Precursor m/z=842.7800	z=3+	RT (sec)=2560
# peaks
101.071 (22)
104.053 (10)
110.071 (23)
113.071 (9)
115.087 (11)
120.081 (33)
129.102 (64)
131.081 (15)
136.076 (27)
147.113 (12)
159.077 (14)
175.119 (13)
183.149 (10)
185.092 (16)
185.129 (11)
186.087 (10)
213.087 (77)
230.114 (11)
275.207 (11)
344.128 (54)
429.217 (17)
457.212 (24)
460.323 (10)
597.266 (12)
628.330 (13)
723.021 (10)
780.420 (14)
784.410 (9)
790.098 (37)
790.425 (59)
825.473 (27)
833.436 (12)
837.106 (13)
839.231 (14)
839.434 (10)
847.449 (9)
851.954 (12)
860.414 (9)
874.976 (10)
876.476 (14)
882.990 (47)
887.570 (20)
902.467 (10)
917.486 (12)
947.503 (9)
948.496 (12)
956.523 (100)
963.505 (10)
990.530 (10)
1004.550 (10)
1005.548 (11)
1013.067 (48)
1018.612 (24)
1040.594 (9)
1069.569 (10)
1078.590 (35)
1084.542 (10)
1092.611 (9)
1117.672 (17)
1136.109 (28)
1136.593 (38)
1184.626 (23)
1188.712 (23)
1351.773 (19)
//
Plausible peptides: {"GTPDMLFDANLYAVMGKLEGKKK": "99%"}
Explained intensity: 63%
Bonds covered: 15 of 22
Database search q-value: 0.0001
From protein: Thioredoxin domain-containing protein (Amuc_1635, B2UM11)
Residues: 344-366
Measured neutral mass: 2525.318 Da
Order not shown by the fragments: G1-T2, A9-L11, G16-E19, G20-K21
What each peak is:
104.053 → immonium M
120.081 → immonium F
129.102 → y1-H2O
131.081 → a2
136.076 → immonium Y
147.113 → y1
159.077 → b2
185.092 → int PD-CO
186.087 → int AN
213.087 → int PD
275.207 → y2
344.128 → int PDM
457.212 → int PDML
460.323 → y4
597.266 → b6-H2O
825.473 → y15^2
837.106 → prec-NH3^3
882.990 → y16^2
887.570 → y8
947.503 → y17-H2O^2
956.523 → y17^2
1004.550 → y18-NH3^2
1013.067 → y18^2
1018.612 → y9
1069.569 → y19-H2O^2
1078.590 → y19^2
1117.672 → y10
1136.109 → y20^2
1184.626 → y21^2
1188.712 → y11
1351.773 → y12

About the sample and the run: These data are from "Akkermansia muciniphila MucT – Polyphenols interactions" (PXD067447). Sampled organism(s): Akkermansia muciniphila ATCC BAA-835. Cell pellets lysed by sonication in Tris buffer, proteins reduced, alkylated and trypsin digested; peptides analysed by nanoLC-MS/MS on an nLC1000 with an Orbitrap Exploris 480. Digestion was done with trypsin. The peptide ions were fragmented by HCD; the mass spectrometer was Orbitrap Exploris 480.